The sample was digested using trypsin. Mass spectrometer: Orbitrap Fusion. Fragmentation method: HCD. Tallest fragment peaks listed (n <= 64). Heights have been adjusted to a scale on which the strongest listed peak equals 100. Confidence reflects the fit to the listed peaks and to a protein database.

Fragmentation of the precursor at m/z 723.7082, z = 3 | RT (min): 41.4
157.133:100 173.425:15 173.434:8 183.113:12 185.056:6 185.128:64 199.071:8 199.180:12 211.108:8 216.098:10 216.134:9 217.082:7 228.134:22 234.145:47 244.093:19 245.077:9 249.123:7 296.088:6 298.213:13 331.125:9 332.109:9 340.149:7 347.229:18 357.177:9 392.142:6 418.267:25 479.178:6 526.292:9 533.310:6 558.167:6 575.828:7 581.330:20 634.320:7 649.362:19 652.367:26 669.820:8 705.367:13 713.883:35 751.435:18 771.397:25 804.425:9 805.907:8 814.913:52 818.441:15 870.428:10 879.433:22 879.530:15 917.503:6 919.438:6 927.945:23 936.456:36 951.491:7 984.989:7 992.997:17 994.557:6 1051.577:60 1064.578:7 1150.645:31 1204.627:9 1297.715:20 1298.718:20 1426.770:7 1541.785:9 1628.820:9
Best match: ALLNESN(deam)EFVGDKVAYALSK (very high)
Modifications: deamidation on N7
Error: +1.2 ppm
Intensity explained: 84%
Bonds covered: 17 of 19
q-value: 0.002
Observed mass: 2168.103 Da
Stretches of unproven order: A1-L2, S19-K20
What each peak is: 157.133 a2, 185.128 b2, 199.071 ES-H2O internal, 216.098 NE-CO internal, 216.134 y2-H2O, 217.082 ES internal, 228.134 LN internal, 234.145 y2, 244.093 NE internal, 245.077 N(deam)E internal, 298.213 b3, 331.125 NES internal, 332.109 ESN(deam) internal, 347.229 y3, 357.177 LNE internal, 392.142 N(deam)EF internal, 418.267 y4, 479.178 SN(deam)EF internal, 526.292 y10(2+), 575.828 y11(2+), 581.330 y5, 649.362 y12(2+), 652.367 y6, 705.367 y13-NH3(2+), 713.883 y13(2+), 751.435 y7, 771.397 y14(2+), 805.907 y15-H2O(2+), 814.913 y15(2+), 870.428 y16-H2O(2+), 879.433 y16(2+), 879.530 y8, 927.945 y17-NH3(2+), 936.456 y17(2+), 992.997 y18(2+), 994.557 y9, 1051.577 y10, 1150.645 y11, 1297.715 y12, 1298.718 y12 iso1, 1426.770 y13, 1541.785 y14, 1628.820 y15